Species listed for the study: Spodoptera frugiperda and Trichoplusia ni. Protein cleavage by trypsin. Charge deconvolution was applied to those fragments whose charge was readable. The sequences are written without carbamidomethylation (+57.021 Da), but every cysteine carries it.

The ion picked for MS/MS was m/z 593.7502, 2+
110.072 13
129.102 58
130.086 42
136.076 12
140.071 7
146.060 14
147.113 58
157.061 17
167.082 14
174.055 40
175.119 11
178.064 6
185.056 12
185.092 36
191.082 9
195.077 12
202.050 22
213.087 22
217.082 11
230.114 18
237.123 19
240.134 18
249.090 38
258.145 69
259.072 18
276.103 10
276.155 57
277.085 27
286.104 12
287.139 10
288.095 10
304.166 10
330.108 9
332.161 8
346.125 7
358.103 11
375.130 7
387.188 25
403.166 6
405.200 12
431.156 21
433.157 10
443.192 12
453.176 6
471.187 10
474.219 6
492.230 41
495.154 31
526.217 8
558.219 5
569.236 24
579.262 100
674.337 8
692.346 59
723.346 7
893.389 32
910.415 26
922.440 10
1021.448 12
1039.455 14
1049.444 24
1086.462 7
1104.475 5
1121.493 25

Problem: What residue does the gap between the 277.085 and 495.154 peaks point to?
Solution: Here the gap is 218.069, a match for tryptophan (W) with dioxidation with its residue mass of 218.069.

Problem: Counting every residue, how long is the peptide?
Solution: 9 residues in total.

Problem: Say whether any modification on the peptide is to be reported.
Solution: Yes, namely oxidation on M1 and dioxidation on W3.

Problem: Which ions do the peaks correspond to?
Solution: y1 +K 147.113, y2 +E 276.155, y3 +E 405.200, y4 +S 492.230, y5 +S 579.262, y6 +L 692.346, y7 +W(diox) 910.415, y8 +E 1039.455, b2 +M(ox)E 277.085, b3 +W(diox) 495.154, y1-H2O 129.102, y1-NH3 130.086, y2-H2O 258.145, y3-H2O 387.188, y4-H2O 474.219, y6-H2O 674.337, y7-NH3 893.389, y8-H2O 1021.448, b2-CH4SO 213.087, b2-H2O 259.072, b3-CH4SO 431.156, a2 249.090, internal SE 217.082, internal W(diox)L-CO 304.166, internal W(diox)L 332.161, internal SEE 346.125, internal SSEE 433.157

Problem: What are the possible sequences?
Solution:
1) M(ox)EW(diox)LSSEEK (90%)

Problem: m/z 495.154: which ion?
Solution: For m/z 495.154, the assignment is b3: the first 3 residues (MEW), charge 1+.

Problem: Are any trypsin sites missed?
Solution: None.

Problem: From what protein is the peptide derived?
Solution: ATPase family AAA domain-containing protein 3A homolog (LOC118262575, A0A9R0CUQ8, Spodoptera frugiperda), residues 567 to 575; the same sequence is also encoded elsewhere (other genes: 2).

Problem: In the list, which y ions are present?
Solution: y1, y2, y3, y4, y5, y6, y7 and y8.